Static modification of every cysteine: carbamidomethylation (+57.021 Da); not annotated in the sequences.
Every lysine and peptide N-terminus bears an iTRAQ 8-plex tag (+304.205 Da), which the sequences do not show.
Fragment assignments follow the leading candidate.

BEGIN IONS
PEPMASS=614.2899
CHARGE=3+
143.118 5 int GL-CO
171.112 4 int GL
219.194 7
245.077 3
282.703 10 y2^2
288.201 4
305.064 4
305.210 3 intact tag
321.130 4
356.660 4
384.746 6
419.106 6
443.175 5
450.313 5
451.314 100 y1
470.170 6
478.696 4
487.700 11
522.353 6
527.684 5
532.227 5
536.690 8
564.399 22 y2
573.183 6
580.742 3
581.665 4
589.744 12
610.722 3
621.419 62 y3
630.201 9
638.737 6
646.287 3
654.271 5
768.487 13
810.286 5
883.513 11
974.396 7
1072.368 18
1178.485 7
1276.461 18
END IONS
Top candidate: SY(ph)YCDM(ox)GLK 0.60; or SYY(ph)CDM(ox)GLK 0.20; or S(ph)YYCDM(ox)GLK 0.10
Precursor neutral mass: 1839.848 Da

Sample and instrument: The sample was taken from Phaeodactylum tricornutum. Sample details: material: cells; fraction: fraction 2. Analysis was carried out on LTQ Orbitrap Velos.